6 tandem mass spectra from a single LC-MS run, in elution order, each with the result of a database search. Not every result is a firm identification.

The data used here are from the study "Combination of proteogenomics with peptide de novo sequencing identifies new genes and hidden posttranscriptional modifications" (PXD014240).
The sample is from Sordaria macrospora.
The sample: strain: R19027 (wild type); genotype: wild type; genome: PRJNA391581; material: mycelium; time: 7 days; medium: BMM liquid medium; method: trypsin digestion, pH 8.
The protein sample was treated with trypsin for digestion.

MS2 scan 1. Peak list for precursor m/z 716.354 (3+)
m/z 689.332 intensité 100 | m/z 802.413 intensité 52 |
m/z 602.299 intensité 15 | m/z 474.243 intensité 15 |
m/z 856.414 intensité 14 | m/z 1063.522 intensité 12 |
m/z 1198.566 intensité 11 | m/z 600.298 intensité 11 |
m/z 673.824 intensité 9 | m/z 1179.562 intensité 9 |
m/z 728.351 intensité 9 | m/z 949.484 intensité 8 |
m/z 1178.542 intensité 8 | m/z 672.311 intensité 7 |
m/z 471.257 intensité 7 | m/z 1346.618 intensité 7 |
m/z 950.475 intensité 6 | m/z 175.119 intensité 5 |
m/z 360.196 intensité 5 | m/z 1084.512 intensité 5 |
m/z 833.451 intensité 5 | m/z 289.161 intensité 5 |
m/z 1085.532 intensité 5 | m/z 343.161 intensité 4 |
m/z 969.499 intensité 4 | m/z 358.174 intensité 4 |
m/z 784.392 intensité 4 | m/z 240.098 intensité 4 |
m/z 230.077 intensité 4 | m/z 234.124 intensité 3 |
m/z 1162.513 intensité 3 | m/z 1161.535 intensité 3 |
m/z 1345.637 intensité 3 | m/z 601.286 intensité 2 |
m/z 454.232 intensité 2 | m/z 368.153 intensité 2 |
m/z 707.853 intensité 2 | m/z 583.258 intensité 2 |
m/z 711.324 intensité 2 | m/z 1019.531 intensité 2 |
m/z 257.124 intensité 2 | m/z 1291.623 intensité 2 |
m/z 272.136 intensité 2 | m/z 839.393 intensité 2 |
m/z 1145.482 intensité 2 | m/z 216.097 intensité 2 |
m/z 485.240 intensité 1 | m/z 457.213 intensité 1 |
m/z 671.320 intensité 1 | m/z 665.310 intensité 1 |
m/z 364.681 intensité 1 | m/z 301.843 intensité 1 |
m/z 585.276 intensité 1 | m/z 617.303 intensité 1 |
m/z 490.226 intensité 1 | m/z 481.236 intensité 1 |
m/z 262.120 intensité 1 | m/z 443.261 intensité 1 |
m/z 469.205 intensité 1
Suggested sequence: KNDIEQQLDNFLSQNANR
Reliability: 0.99
Monoisotopic mass: 2146.0403 Da
Explained intensity: 83%
Observed mass: 2146.040 Da
Stretches of unproven order: K1-D3
Explained peaks: y1 175.119; SQ internal 216.097; ND internal 230.077; NF-CO internal 234.124; QQ internal 257.124; NF internal 262.120; y2-NH3 272.136; y2 289.161; NDI internal 343.161; b3 358.174; y3 360.196; b6 2+ 364.681; a4 443.261; b4-NH3 454.232; y4-NH3 457.213; b4 471.257; y4 474.243; LDNF internal 490.226; y5-NH3 585.276; b5 600.298; y5 602.299; y6-H2O 671.320; y6-NH3 672.311; y6 689.332; b6-NH3 711.324; b6 728.351; y7-H2O 784.392; y7 802.413; b7-NH3 839.393; b7 856.414; y8 949.484; b8 969.499; y9 1063.522; b9 1084.512; y10-NH3 1161.535; y10 1178.542; b10 1198.566; y11 1291.623; b11 1345.637

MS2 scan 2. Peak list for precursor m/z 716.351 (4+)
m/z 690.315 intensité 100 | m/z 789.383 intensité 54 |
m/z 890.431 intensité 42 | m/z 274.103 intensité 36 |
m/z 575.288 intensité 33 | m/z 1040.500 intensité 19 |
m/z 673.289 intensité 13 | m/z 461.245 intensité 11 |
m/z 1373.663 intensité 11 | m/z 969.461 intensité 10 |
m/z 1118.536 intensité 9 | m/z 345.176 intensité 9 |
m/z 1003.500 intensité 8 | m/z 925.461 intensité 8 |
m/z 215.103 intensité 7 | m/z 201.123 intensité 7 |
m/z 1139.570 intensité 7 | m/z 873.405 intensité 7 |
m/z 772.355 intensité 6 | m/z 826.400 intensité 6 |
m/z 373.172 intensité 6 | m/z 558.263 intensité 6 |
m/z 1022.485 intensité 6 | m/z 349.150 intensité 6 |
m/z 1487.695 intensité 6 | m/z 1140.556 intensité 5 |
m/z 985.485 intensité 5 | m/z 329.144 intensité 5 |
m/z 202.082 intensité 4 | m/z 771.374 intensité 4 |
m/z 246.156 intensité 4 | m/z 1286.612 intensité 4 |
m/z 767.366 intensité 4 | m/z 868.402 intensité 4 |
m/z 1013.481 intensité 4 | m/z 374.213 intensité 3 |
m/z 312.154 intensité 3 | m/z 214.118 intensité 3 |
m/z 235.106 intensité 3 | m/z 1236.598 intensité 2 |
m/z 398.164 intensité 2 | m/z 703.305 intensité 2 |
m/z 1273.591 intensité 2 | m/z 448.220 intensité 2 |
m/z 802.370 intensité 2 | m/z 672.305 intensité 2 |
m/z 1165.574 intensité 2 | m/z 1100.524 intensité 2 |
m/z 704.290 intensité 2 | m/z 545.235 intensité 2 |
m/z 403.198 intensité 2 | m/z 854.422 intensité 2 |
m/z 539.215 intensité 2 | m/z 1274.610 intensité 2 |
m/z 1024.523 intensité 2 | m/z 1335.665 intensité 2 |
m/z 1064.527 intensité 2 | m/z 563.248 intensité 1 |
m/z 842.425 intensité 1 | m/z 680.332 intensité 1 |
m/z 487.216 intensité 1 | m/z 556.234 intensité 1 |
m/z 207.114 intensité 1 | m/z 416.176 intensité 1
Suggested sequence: SADVNSFVATTSHTLNVDLTVDNSQAR
Reliability: 0.90
Monoisotopic mass: 2861.3791 Da
Explained intensity: 75%
Observed mass: 2861.375 Da
Stretches of unproven order: S1-D3, S6-V17, D18-L19, A26-R27
Explained peaks: TV internal 201.123; NS internal 202.082; SF-CO internal 207.114; VN internal 214.118; DV internal 215.103; SF internal 235.106; y2 246.156; b3 274.103; DVN internal 329.144; a4 345.176; NSF internal 349.150; b4 373.172; y3 374.213; DVNS internal 416.176; VNSF internal 448.220; y4 461.245; b5 487.216; b6-H2O 556.234; y5-NH3 558.263; y5 575.288; y6-H2O 672.305; y6-NH3 673.289; y6 690.315; b7-H2O 703.305; b7-NH3 704.290; y7-H2O 771.374; y7-NH3 772.355; y7 789.383; b8-H2O 802.370; b9-H2O 873.405; y8 890.431; y10-H2O 1100.524; y10 1118.536

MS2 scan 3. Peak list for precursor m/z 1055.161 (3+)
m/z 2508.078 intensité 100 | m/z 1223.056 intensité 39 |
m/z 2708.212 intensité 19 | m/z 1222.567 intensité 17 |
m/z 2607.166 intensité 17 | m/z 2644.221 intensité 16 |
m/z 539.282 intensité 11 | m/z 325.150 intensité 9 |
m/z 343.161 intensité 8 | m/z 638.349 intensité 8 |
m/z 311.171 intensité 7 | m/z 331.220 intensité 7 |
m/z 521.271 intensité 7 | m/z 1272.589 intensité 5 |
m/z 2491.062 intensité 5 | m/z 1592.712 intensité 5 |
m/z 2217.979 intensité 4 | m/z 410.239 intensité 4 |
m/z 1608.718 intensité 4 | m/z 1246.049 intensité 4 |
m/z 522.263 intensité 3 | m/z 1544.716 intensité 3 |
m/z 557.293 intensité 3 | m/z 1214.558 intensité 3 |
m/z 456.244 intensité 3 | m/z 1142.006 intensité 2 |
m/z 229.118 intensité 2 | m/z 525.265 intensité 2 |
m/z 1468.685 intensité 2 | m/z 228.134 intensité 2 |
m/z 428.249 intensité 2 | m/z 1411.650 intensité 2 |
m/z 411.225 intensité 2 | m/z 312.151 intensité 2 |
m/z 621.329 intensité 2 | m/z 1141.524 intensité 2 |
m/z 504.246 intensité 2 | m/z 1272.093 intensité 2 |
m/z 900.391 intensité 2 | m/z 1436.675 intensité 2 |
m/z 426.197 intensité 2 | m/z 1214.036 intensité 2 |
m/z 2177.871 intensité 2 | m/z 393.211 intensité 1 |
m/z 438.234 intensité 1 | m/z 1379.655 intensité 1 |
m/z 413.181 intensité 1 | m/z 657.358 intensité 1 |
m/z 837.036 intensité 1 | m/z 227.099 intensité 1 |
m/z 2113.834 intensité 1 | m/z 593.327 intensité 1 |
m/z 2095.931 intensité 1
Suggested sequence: EVNLTVPEWMAAVDM(ox)LNEC(cam)GQISNDRR
Reliability: 0.55
Also possible: EVNLTVPEWM(ox)AAVDMLNEC(cam)GQISNDRR (0.35)
Localization is not certain.
Observed mass: 3162.461 Da
Explained peaks, taking the likeliest candidate: NL internal 228.134; b2 229.118; b3-H2O 325.150; y2 331.220; b3 343.161; PEW internal 413.181; a4 428.249; b4-H2O 438.234; b4 456.244; b5-H2O 539.282; b5 557.293; b6-H2O 638.349; y21-NH3 2+ 1246.049; y13-CH4SO 1544.716; y13 1608.718; y18 2095.931; y21-NH3 2491.062; y21 2508.078; y22 2607.166; y23-CH4SO 2644.221; y23 2708.212

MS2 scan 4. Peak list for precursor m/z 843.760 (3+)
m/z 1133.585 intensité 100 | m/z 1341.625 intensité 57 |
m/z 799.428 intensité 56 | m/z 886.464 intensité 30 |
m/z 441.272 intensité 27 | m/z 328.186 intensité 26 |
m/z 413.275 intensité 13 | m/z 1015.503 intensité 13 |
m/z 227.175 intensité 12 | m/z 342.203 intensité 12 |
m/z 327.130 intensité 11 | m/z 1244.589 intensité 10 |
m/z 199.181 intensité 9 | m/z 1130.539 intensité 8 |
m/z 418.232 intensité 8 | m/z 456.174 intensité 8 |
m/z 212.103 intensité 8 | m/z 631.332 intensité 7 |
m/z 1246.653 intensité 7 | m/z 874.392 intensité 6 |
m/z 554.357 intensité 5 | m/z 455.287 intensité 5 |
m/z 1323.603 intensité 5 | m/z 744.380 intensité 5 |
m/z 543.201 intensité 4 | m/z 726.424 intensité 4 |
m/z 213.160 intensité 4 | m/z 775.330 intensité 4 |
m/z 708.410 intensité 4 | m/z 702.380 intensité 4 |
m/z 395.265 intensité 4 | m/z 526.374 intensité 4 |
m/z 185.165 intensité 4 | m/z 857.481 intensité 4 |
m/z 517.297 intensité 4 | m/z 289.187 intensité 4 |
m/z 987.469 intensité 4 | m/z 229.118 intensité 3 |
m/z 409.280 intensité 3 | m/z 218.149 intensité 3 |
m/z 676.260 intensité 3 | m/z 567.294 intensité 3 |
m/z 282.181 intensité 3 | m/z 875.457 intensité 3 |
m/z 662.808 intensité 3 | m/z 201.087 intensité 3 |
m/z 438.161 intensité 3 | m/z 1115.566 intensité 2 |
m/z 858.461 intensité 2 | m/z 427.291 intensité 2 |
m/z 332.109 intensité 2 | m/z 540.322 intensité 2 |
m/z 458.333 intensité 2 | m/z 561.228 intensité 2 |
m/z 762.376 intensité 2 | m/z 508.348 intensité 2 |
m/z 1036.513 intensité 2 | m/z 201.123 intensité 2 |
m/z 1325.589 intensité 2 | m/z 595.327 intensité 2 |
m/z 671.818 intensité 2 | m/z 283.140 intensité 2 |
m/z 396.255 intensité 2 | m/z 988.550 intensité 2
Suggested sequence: ILLSVMSMLAEPNDESPANVEAAK
Reliability: 0.99
Monoisotopic mass: 2528.2502 Da
Explained intensity: 54%
Observed mass: 2528.258 Da
Stretches of unproven order: L3-S4, V5-M8, A10-E11, A23-K24
Explained peaks: a2 199.181; AE internal 201.087; y2-NH3 201.123; PN internal 212.103; y2 218.149; b2 227.175; VE internal 229.118; PAN internal 283.140; y3 289.187; PND internal 327.130; DES internal 332.109; b4-H2O 409.280; LLSV internal 413.275; y4 418.232; b4 427.291; EPND internal 456.174; b5-H2O 508.348; y5 517.297; PNDES internal 543.201; y6 631.332; y13-NH3 2+ 662.808; y7 702.380; b7-H2O 726.424; y8 799.428; b8 875.457; y9 886.464; b9 988.550; y10 1015.503; y11 1130.539; y12 1244.589; y13-H2O 1323.603; y13 1341.625

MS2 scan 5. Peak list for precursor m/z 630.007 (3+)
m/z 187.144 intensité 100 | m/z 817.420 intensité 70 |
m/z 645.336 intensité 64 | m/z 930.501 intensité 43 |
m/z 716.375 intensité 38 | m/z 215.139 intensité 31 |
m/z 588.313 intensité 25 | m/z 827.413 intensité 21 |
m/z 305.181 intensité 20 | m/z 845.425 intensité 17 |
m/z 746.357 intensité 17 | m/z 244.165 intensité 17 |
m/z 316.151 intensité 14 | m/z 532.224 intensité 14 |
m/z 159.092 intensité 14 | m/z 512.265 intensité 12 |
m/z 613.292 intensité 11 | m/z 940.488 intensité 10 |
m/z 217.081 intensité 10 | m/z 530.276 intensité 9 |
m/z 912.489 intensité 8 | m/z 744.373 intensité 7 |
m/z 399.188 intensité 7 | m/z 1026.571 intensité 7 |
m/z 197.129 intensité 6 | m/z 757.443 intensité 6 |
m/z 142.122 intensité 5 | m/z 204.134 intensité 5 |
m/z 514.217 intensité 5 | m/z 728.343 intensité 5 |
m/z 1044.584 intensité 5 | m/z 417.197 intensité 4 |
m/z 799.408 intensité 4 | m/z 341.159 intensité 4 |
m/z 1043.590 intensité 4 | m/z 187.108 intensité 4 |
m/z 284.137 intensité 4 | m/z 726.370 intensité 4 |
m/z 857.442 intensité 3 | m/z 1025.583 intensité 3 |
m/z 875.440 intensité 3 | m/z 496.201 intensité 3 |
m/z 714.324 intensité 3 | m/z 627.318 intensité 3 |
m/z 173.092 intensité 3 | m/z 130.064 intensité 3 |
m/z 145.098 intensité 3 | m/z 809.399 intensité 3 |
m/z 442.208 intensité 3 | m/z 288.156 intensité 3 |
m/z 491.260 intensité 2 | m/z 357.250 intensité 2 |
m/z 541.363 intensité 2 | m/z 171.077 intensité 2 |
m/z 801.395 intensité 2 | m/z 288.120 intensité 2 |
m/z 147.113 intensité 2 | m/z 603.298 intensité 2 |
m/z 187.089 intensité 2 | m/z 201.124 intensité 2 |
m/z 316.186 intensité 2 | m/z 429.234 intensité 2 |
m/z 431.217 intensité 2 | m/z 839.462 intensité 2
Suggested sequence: TITDVTDVILTAGPWTGK
Reliability: 0.99
Monoisotopic mass: 1886.9989 Da
Explained intensity: 81%
Observed mass: 1886.999 Da
Stretches of unproven order: T1-I2, T6-D7
Explained peaks: TA-CO internal 145.098; y1 147.113; W immonium 159.092; TA internal 173.092; y2-NH3 187.108; a2 187.144; b2-H2O 197.129; VT internal 201.124; y2 204.134; b2 215.139; TD internal 217.081; PW internal 284.137; y3-NH3 288.156; y3 305.181; TDV internal 316.151; b3 316.186; GPW internal 341.159; TDVT internal 417.197; ITDV internal 429.234; b4 431.217; GPWT internal 442.208; y4 491.260; b5 530.276; y5 588.313; y6-H2O 627.318; y6 645.336; y7 716.375; b7-H2O 728.343; b7 746.357; y8-H2O 799.408; y8 817.420; b8-H2O 827.413; b8 845.425; y9-H2O 912.489; y9 930.501; y10-H2O 1025.583; y10-NH3 1026.571; y10 1043.590

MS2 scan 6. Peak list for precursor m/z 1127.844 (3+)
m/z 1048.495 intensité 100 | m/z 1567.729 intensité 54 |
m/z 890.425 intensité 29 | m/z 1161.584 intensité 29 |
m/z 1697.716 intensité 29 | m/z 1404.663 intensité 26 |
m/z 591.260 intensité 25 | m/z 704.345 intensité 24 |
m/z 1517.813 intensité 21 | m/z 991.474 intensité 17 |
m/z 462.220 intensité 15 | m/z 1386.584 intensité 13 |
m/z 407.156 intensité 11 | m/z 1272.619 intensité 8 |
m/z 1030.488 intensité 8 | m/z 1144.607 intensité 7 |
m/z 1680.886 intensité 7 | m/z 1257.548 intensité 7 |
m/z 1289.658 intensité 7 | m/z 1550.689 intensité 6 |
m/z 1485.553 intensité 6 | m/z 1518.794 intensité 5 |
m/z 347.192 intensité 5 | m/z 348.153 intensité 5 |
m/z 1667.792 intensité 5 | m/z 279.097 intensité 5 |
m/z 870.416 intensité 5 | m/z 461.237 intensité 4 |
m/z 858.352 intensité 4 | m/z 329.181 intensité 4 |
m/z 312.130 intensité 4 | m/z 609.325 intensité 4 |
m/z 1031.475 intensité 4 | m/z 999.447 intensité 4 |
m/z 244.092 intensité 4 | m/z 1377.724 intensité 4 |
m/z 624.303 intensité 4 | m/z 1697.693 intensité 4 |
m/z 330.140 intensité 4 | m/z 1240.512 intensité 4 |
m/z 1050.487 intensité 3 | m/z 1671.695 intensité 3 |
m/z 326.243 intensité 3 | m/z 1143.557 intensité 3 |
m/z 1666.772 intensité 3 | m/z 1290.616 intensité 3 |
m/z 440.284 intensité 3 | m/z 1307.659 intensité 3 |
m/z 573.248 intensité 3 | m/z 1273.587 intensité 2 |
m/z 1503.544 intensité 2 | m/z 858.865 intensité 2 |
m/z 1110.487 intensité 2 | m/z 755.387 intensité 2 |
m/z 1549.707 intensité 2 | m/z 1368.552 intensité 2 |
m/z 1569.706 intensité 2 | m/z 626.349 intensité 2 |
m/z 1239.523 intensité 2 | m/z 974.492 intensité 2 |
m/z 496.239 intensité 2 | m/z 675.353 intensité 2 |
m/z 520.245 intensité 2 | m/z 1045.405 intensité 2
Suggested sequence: LVLNGEEDEEEEGGNTVYDQLGTWIEDEAK
Reliability: 0.99
Monoisotopic mass: 3380.5056 Da
Explained intensity: 79%
Observed mass: 3380.510 Da
Stretches of unproven order: L1-L3, G5-E6, G13-T16, D19-Q20, E28-K30
Explained peaks: DQ internal 244.092; YD internal 279.097; b3 326.243; y3-H2O 329.181; GGNT internal 330.140; y3 347.192; YDQ internal 407.156; b4 440.284; y4 462.220; y8 2+ 496.239; y5-H2O 573.248; y5 591.260; b6-NH3 609.325; b6 626.349; y6 704.345; b7 755.387; b8 870.416; y7 890.425; y8 991.474; y9-H2O 1030.488; y9-NH3 1031.475; y9 1048.495; b10-H2O 1110.487; y10-H2O 1143.557; y10 1161.584; b11-H2O 1239.523; b11-NH3 1240.512; b11 1257.548; y11-NH3 1272.619; b12 1386.584; y12 1404.663; y13-H2O 1549.707; y13-NH3 1550.689; y13 1567.729; y14 1666.772; b16-H2O 1697.716